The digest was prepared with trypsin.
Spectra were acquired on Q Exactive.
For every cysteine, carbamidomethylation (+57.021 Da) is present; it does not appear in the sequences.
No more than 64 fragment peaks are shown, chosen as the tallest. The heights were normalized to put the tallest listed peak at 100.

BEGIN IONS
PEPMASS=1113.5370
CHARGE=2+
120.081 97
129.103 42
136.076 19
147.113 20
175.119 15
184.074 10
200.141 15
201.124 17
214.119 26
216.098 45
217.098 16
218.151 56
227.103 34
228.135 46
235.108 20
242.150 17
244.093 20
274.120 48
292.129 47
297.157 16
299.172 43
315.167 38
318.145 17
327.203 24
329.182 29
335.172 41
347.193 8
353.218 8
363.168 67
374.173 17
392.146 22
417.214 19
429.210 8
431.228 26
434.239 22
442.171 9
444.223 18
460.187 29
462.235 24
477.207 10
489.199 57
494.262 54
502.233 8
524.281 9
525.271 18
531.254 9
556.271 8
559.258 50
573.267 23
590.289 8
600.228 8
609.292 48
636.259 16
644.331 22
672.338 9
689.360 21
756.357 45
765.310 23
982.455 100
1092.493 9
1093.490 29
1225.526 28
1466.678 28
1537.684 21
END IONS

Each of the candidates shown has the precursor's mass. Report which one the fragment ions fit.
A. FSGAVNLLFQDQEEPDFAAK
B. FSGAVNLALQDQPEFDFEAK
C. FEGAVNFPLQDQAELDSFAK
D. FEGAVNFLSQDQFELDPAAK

B, sequence FSGAVNLALQDQPEFDFEAK. b and y ions with a match: 7 for A, 14 for B, 2 for C and 2 for D.

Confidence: 99%
Annotated peaks: y8 = 982.455 | Imm-F = 120.081 | b4 = 363.168 | int. PEFD = 489.199 | y2 = 218.151 | y4 = 494.262 | b6-NH3 = 559.258 | b3-H2O = 274.120 | y5 = 609.292 | b3 = 292.129 | int. NL = 228.135 | y6 = 756.357 | int. SGA = 216.098 | int. NLA = 299.172 | y1-H2O = 129.103 | a4 = 335.172 | int. SGAV = 315.167 | int. PE = 227.103 | y3-H2O = 329.182 | y9-NH3 = 1093.490 | y10 = 1225.526 | y12 = 1466.678 | int. VN = 214.119 | int. VNL = 327.203 | b5 = 462.235 | int. PEFDFE = 765.310 | a5 = 434.239 | int. EFD = 392.146 | b7 = 689.360 | y1 = 147.113 | b2 = 235.108 | int. QD = 244.093 | b5-H2O = 444.223 | int. LQ = 242.150 | int. PEF = 374.173 | y2-NH3 = 201.124 | b2-H2O = 217.098 | y2-H2O = 200.141 | b7-NH3 = 672.338 | y9-H2O = 1092.493 | y3 = 347.193 | int. QPEF = 502.233